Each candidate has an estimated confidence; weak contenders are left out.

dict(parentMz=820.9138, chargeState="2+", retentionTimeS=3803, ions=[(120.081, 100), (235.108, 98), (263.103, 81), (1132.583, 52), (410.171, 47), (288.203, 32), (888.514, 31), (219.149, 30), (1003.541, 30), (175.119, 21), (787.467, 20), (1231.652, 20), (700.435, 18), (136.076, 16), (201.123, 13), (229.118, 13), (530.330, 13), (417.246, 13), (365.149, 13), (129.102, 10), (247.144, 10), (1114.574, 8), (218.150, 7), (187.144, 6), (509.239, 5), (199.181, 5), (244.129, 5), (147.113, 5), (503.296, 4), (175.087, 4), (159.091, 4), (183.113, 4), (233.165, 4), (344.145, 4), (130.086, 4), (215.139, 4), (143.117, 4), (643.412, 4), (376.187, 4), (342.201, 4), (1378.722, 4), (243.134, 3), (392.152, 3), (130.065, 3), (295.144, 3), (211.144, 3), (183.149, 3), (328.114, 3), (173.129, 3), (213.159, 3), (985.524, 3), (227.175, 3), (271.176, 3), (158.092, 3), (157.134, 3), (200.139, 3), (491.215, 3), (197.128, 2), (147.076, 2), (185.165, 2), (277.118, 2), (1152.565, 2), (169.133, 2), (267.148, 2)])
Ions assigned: 120.081 imm. F, 158.092 y1-NH3+, 175.119 y1+, 199.181 int. LL-CO, 201.123 int. VE-CO, 215.139 int. LE-CO, 219.149 int. FV-CO, 227.175 int. LL, 229.118 int. VE, 235.108 a2+, 243.134 int. LE, 247.144 int. FV, 263.103 b2+, 267.148 int. FF-CO, 271.176 y2-NH3+, 288.203 y2+, 295.144 int. FF, 344.145 int. VED, 376.187 int. FVE, 410.171 b3+, 417.246 y3+, 491.215 int. FVED, 509.239 b4+, 530.330 y4+, 643.412 y5+, 700.435 y6+, 787.467 y7+, 888.514 y8+, 985.524 y9-H2O+, 1003.541 y9+, 1114.574 y10-H2O+, 1132.583 y10+, 1231.652 y11+, 1378.722 y12+
Proposed sequence: DFFVEDTSGLLELR (0.99)
Elemental formula: C74H113N17O25 | Theoretical neutral mass: 1639.8094 Da | Cleavages seen: 12 of 13 | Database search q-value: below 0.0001 | From protein: V-type proton ATPase 116 kDa subunit a 4 (Atp6v0a4, Q920R6) | Neutral mass: 1639.813 Da | Cleavage: one end was not made by the enzyme | Order not shown by the fragments: D1-F2

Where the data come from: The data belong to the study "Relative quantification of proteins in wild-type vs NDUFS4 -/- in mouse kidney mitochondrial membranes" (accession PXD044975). Organism of origin: Mus musculus. Recorded for this sample: material: kidney mitochondrial membranes; genotype: Ndufs4 knockout (-/-); health: Leigh syndrome model; time: age 4-5 weeks. The proteins underwent trypsin digestion. Peptides were fragmented with HCD and the spectra were recorded on Q Exactive HF.